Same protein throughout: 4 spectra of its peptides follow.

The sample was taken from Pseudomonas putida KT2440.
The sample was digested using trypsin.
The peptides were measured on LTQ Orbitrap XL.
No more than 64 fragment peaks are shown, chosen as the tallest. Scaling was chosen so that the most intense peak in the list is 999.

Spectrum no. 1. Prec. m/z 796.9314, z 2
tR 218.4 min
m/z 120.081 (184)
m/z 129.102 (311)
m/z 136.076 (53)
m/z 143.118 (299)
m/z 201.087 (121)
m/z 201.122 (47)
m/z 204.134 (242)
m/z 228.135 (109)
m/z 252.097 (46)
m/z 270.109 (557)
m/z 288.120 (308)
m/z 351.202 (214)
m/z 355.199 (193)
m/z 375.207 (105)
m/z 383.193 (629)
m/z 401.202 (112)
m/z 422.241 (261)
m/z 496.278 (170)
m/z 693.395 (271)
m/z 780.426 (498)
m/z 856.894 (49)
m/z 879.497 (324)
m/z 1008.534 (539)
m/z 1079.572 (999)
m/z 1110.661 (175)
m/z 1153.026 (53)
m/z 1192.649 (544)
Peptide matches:
#1 EASILAEVSGTIAFGK, 0.99
Peak labels:
m/z 120.081 (184) <Imm-F>
m/z 129.102 (311) <y1-H2O>
m/z 136.076 (53) <?>
m/z 143.118 (299) <?>
m/z 201.087 (121) <b2>
m/z 201.122 (47) <SI internal>
m/z 204.134 (242) <y2>
m/z 228.135 (109) <?>
m/z 252.097 (46) <?>
m/z 270.109 (557) <b3-H2O>
m/z 288.120 (308) <b3>
m/z 351.202 (214) <y3>
m/z 355.199 (193) <?>
m/z 375.207 (105) <?>
m/z 383.193 (629) <b4-H2O>
m/z 401.202 (112) <b4>
m/z 422.241 (261) <y4>
m/z 496.278 (170) <b5-H2O>
m/z 693.395 (271) <y7>
m/z 780.426 (498) <y8>
m/z 856.894 (49) <?>
m/z 879.497 (324) <y9>
m/z 1008.534 (539) <y10>
m/z 1079.572 (999) <y11>
m/z 1110.661 (175) <?>
m/z 1153.026 (53) <?>
m/z 1192.649 (544) <y12>

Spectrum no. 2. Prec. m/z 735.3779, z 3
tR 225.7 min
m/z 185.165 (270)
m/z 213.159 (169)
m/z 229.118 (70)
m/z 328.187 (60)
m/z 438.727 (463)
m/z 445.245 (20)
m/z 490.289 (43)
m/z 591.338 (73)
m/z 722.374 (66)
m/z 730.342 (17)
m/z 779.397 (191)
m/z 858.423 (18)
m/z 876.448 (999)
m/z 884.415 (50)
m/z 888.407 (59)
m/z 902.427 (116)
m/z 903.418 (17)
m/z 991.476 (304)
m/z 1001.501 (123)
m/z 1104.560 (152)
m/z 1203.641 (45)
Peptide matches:
#1 VLYFESYVVIDPGMTTLEK, 0.99
Peak labels:
m/z 185.165 (270) <a2>
m/z 213.159 (169) <b2>
m/z 229.118 (70) <ID internal>
m/z 328.187 (60) <VID internal>
m/z 438.727 (463) <y8^2+>
m/z 445.245 (20) <?>
m/z 490.289 (43) <y4>
m/z 591.338 (73) <y5>
m/z 722.374 (66) <y6>
m/z 730.342 (17) <?>
m/z 779.397 (191) <y7>
m/z 858.423 (18) <y8-H2O>
m/z 876.448 (999) <y8>
m/z 884.415 (50) <b7-H2O>
m/z 888.407 (59) <?>
m/z 902.427 (116) <b7>
m/z 903.418 (17) <?>
m/z 991.476 (304) <y9>
m/z 1001.501 (123) <b8>
m/z 1104.560 (152) <y10>
m/z 1203.641 (45) <y11>

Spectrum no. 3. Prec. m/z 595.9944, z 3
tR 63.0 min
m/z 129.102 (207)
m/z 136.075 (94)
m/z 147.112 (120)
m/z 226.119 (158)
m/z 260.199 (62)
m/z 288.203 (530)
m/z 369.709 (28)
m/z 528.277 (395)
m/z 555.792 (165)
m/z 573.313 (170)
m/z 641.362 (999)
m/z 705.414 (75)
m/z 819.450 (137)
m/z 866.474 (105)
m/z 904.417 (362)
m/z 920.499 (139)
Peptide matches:
#1 LREEIPQTNSETKIK, 0.99
Peak labels:
m/z 129.102 (207) <y1-H2O>
m/z 136.075 (94) <?>
m/z 147.112 (120) <y1>
m/z 226.119 (158) <PQ internal>
m/z 260.199 (62) <y2>
m/z 288.203 (530) <?>
m/z 369.709 (28) <b6^2+>
m/z 528.277 (395) <b4>
m/z 555.792 (165) <?>
m/z 573.313 (170) <y10^2+>
m/z 641.362 (999) <b5>
m/z 705.414 (75) <y6>
m/z 819.450 (137) <y7>
m/z 866.474 (105) <b7>
m/z 904.417 (362) <?>
m/z 920.499 (139) <y8>

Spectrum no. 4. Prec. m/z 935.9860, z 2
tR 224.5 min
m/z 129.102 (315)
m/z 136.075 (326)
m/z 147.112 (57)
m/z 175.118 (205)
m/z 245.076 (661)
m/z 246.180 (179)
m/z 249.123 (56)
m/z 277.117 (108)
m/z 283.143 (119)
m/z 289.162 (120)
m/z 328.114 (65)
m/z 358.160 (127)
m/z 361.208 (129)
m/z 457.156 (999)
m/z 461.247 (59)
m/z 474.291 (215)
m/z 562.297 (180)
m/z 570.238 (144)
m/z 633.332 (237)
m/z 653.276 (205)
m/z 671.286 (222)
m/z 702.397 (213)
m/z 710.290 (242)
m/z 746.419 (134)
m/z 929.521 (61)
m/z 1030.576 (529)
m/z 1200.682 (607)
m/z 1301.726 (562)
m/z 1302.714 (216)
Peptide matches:
#1 (-17.03)-QTDELTGLTNIEVLDVK, 0.99
Peak labels:
m/z 129.102 (315) <y1-H2O>
m/z 136.075 (326) <?>
m/z 147.112 (57) <y1>
m/z 175.118 (205) <?>
m/z 245.076 (661) <DE internal>
m/z 246.180 (179) <y2>
m/z 249.123 (56) <?>
m/z 277.117 (108) <?>
m/z 283.143 (119) <?>
m/z 289.162 (120) <?>
m/z 328.114 (65) <b3>
m/z 358.160 (127) <DEL internal>
m/z 361.208 (129) <y3>
m/z 457.156 (999) <b4>
m/z 461.247 (59) <?>
m/z 474.291 (215) <y4>
m/z 562.297 (180) <?>
m/z 570.238 (144) <b5>
m/z 633.332 (237) <?>
m/z 653.276 (205) <b6-H2O>
m/z 671.286 (222) <b6>
m/z 702.397 (213) <y6>
m/z 710.290 (242) <b7-H2O>
m/z 746.419 (134) <?>
m/z 929.521 (61) <y8>
m/z 1030.576 (529) <y9>
m/z 1200.682 (607) <y11>
m/z 1301.726 (562) <y12>
m/z 1302.714 (216) <?>

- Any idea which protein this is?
  DNA-directed RNA polymerase subunit beta' (rpoC, Q88QP1).

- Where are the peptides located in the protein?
  VLYFESYVVIDPGMTTLEK (138-156), LREEIPQTNSETKIK (201-215), QTDELTGLTNIEVLDVK (1049-1065), EASILAEVSGTIAFGK (1152-1167).

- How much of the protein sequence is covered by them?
  The protein has 1399 residues and they cover 67 of them (5%).